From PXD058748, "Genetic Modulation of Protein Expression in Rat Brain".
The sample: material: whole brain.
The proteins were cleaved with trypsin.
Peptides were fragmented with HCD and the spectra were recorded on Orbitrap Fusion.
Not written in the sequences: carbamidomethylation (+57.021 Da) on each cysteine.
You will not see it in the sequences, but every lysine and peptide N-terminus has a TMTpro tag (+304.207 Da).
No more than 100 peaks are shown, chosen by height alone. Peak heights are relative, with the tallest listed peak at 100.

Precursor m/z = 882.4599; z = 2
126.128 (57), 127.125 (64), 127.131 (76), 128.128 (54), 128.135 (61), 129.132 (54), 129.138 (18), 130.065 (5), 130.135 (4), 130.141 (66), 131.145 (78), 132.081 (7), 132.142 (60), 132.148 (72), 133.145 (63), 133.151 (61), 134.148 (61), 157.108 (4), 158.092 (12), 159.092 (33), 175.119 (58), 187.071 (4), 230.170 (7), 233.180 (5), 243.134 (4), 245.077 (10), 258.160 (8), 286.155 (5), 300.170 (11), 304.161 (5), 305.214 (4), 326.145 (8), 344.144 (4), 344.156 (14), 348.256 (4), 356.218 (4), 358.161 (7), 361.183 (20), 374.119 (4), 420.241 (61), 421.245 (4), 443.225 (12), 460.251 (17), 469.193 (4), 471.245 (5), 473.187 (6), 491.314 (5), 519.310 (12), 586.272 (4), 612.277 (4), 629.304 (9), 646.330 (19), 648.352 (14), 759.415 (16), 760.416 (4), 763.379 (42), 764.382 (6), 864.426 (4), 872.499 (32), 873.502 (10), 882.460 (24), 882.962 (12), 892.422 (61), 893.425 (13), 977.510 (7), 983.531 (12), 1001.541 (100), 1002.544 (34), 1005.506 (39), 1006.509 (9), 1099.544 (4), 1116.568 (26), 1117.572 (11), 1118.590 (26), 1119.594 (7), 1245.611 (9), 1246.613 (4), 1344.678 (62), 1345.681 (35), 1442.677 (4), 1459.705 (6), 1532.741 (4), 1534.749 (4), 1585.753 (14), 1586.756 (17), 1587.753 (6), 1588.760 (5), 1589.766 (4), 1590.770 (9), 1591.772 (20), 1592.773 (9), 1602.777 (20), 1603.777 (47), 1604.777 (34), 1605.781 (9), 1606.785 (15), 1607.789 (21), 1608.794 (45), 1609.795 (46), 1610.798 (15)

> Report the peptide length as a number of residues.
12 residues.

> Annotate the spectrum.
1001.541 [y8+], 131.145 [tag reporter], 127.131 [tag reporter], 132.148 [tag reporter], 130.141 [tag reporter], 127.125 [tag reporter], 133.145 [tag reporter], 1344.678 [y11+], 134.148 [tag reporter], 420.241 [b1+], 892.422 [b5+], 128.135 [tag reporter], 133.151 [tag reporter], 132.142 [tag reporter], 175.119 [y1+], 126.128 [tag reporter], 129.132 [tag reporter], 128.128 [tag reporter], 763.379 [b4+], 1005.506 [b6+], 1345.681 [y11+ 13C], 1002.544 [y8+ 13C], 159.092 [imm. W], 872.499 [y7+], 1118.590 [b7+], 1116.568 [y9+], 882.460 [precursor++], 361.183 [y3+], 646.330 [y5+], 129.138 [tag reporter], 460.251 [y4+], 759.415 [y6+], 648.352 [b3+], 344.156 [y3-NH3+], 893.425 [b5+ 13C], 158.092 [y1-NH3+], 443.225 [y4-NH3+], 882.962 [precursor++ 13C], 983.531 [y8-H2O+], 519.310 [b2+], 1117.572 [y9+ 13C], 300.170 [int(LW)], 873.502 [y7+ 13C], 245.077 [int(ED)], 1006.509 [b6+ 13C], 629.304 [y5-NH3+], 1245.611 [y10+], 258.160 [int(WV-CO)], 358.161 [int(DEI)], 977.510 [a6+], 1119.594 [b7+ 13C], 473.187 [int(VEDE)], 764.382 [b4+ 13C], 304.161 [y2+], 491.314 [a2+], 286.155 [int(WV)], 471.245 [int(DEIL)], 760.416 [y6+ 13C], 130.135 [tag reporter], 243.134 [int(EI)], 356.218 [int(EIL)], 187.071 [int(GE)], 1246.613 [y10+ 13C], 1099.544 [y9-NH3+], 305.214 [intact tag], 157.108 [y1-H2O+], 864.426 [a5+], 421.245 [b1+ 13C], 344.144 [int(VED)], 374.119 [int(EDE)]

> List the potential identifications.
DVEDEILWVGER
Probability: 99%
Other possibilities: none found

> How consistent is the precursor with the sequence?
Using the theoretical m/z of 882.4604, one obtains an error of -0.6 ppm.

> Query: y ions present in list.
y1, y2, y3, y4, y5, y6, y7, y8, y9, y10 and y11.